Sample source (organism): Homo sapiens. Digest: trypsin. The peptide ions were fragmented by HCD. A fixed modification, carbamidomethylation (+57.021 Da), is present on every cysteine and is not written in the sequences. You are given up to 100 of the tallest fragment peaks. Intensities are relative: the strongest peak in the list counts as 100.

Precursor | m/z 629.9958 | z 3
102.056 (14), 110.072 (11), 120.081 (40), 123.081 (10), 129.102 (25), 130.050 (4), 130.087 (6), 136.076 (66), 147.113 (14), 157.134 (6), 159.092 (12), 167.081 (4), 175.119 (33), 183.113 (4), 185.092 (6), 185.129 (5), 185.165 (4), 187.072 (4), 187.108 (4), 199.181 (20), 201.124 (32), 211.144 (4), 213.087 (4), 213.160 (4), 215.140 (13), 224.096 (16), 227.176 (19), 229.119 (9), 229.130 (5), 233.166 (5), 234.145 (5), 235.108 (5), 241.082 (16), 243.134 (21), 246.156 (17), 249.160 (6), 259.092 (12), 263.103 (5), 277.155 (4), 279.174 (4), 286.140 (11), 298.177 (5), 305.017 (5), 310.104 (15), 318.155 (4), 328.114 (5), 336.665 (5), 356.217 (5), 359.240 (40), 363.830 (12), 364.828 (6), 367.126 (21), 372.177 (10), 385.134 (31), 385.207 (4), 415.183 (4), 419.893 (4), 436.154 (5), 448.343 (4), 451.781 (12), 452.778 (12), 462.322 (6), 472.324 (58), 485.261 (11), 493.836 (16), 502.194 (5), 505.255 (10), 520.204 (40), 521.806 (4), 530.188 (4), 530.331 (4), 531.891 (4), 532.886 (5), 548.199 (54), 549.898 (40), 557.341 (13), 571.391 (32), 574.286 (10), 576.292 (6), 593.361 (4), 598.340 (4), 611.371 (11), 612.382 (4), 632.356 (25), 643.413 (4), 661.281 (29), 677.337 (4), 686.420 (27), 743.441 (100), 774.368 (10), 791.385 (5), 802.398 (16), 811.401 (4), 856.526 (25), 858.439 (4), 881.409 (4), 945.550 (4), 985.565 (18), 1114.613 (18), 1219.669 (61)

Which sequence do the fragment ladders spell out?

Precursor m/z 629.9958 at 3+ works out to 1886.966 Da neutral mass.

y-ion ladder, read starting at the C-terminus, from H2O plus a proton (19.018):
y1 175.119: +156.101 = R
y2 246.156: +71.037 = A
y3 359.240: +113.084 = L/I
y4 472.324: +113.084 = L/I
y5 571.391: +99.067 = V
y6 686.420: +115.029 = D
y7 743.441: +57.021 = G
y8 856.526: +113.085 = L/I
y9 985.565: +129.039 = E
y10 1114.613: +129.048 = E
What is left from the last y ion to MH+: 773.36 = a gap (residues unknown)

Stepping through the b ions from the N-terminus, beginning from a proton (1.007):
b(n) 241.082: +240.075 = a gap (residues unknown)
b(n) 328.114: +87.032 = S
b(n) 385.134: +57.020 = G
b(n) 548.199: +163.065 = Y
b(n) 661.281: +113.082 = L/I
b(n) 774.368: +113.087 = L/I

The steps fix (240.075 Da)SGYLLEELGDVLLAR, where a mass stands for residues that they leave open. Any L could be I.

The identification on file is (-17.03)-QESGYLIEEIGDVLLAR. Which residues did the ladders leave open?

The gap of 240.075 is (-17.03)-QE, calculated 240.075.
The whole peptide comes to 1886.963 Da, against 1886.966 measured.

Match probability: 99%
Fragment matches:
175.119,y1
246.156,y2
359.240,y3
472.324,y4
571.391,y5
686.420,y6
743.441,y7
856.526,y8
985.565,y9
1114.613,y10
241.082,b2
328.114,b3
385.134,b4
548.199,b5
661.281,b6
774.368,b7
229.130,y2-NH3
310.104,b3-H2O
367.126,b4-H2O
530.188,b5-H2O
213.087,a2
520.204,a5
157.134,internal LA-CO
185.129,internal LA
185.165,internal VL-CO
199.181,internal LI-CO
213.160,internal VL
215.140,internal IE-CO
227.176,internal LI
243.134,internal IE
249.160,internal YL-CO
259.092,internal EE
277.155,internal YL
286.140,internal IGD
356.217,internal LIE
372.177,internal IEE
385.207,internal IGDV
415.183,internal EIGD
485.261,internal LIEE
102.056,imm(E)
136.076,imm(Y)